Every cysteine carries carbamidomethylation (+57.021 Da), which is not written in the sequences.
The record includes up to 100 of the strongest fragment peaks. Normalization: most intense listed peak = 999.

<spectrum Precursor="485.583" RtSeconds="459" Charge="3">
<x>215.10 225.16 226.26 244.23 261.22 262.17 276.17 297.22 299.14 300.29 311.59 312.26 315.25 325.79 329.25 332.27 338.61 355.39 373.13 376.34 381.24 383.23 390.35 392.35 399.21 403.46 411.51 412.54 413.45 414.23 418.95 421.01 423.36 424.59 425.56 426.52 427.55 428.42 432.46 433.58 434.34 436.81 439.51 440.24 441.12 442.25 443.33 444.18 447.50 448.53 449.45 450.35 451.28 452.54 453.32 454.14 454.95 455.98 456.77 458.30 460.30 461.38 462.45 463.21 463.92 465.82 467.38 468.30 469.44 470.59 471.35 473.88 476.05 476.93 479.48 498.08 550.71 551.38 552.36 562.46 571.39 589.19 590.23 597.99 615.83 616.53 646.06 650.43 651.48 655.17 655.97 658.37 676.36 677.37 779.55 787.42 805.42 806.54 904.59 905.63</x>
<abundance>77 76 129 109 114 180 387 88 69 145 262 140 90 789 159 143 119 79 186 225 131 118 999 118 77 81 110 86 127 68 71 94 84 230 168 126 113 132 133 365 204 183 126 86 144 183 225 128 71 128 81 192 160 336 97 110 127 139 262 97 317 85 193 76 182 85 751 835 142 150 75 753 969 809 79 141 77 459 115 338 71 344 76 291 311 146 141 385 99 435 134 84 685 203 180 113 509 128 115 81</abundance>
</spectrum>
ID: SHRAVVESEQANK (confident)
Modifications: none
Chemical formula: C59H99N21O22
Calculated monoisotopic mass: 1453.7274 Da
Matched intensity: 39%
Backbone bonds with an ion: 10 of 12
Protein's organism: Bacillus subtilis
Residues whose order the peaks leave open: S1-H2, A4-V5
Explained peaks:
261.22 y2
332.27 y3
460.30 y4
676.36 y6
805.42 y7
403.46 y7++
452.54 y8++
615.83 y11++
225.16 b2
381.24 b3
551.38 b5
276.17 b5++
650.43 b6
325.79 b6++
779.55 b7
390.35 b7++
433.58 b8++
562.46 b10++
597.99 b11++
655.17 b12++
315.25 y3-NH3
442.25 y4-H2O
571.39 y5-H2O
461.38 y4 isotope
552.36 b5 isotope
651.48 b6 isotope
677.37 y6 isotope
806.54 y7 isotope

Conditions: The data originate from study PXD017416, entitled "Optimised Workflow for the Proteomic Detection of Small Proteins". The sample analysed here came from Bacillus subtilis subsp. subtilis str. 168. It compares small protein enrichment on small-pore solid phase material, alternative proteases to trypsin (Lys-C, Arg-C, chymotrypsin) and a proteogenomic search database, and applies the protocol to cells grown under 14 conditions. The sample: strain: 168 trp+; material: cells (intracellular proteins); extract: Lys-C digest; method: LTQ Orbitrap Elite, CID. The proteins underwent trypsin digestion. Fragmentation was done with CID. Fragment tolerance: 0.5 m/z.